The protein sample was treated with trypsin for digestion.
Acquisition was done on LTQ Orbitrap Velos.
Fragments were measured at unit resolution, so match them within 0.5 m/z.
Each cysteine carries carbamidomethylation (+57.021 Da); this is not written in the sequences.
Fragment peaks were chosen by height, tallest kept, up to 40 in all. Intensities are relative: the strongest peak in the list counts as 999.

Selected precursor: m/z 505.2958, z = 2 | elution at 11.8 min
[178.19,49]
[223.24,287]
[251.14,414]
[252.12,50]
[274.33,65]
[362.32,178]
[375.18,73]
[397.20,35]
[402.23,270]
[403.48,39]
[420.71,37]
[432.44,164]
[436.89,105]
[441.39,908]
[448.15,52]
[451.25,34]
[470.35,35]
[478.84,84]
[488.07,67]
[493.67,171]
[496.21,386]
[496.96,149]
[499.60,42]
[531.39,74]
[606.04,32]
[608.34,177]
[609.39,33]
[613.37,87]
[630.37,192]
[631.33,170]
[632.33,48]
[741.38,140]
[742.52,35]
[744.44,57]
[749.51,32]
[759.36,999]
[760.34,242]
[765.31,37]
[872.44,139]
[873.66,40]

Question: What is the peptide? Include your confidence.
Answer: HIEVEVRK, probability 99%

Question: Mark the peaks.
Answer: y6 = 759.36, b2 = 251.14, precursor-H2O^2 = 496.21, a2 = 223.24, y3 = 402.23, y6 isotope = 760.34, y5 = 630.37, b5 = 608.34, b7^2 = 432.44, y6-H2O = 741.38, y7 = 872.44, y7^2 = 436.89, y5-NH3 = 613.37, y4 = 531.39, y6-H2O isotope = 742.52, a4 = 451.25, b5 isotope = 609.39

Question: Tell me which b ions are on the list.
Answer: b2, b5 and b7.